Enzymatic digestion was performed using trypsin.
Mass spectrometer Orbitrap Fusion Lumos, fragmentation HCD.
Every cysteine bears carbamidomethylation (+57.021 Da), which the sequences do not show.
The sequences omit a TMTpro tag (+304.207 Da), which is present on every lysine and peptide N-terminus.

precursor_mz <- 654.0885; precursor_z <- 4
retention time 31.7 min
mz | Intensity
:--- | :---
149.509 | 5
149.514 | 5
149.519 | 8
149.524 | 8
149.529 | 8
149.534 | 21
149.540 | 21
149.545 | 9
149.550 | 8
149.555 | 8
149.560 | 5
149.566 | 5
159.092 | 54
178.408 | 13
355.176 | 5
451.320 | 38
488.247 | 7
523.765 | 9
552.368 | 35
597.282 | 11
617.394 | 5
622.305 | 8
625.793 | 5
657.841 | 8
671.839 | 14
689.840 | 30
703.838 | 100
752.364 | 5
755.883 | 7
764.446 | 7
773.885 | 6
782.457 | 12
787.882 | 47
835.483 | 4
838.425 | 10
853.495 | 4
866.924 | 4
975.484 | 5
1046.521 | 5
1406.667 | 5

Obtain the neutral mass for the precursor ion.
It is 2612.325 Da, since (m/z − 1.00728) × 4 gives that value.

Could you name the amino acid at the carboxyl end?
Lysine, K.

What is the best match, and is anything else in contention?
EEFQHAM[Oxidation]GGVPAWAETTK - 99%

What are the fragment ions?
y1+ = 451.320; y2+ = 552.368; y4+ = 782.457; y5+ = 853.495; b4+ = 838.425; b5+ = 975.484; b5++ = 488.247; b6+ = 1046.521; b6++ = 523.765; b7++ = 597.282; b8++ = 625.793; b10+ = 1406.667; b10++ = 703.838; b11++ = 752.364; b12++ = 787.882; y4-H2O+ = 764.446; y5-H2O+ = 835.483; internal-PAW = 355.176; Imm-W = 159.092

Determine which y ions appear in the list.
y1, y2, y4 and y5.

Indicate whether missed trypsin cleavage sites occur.
No missed sites.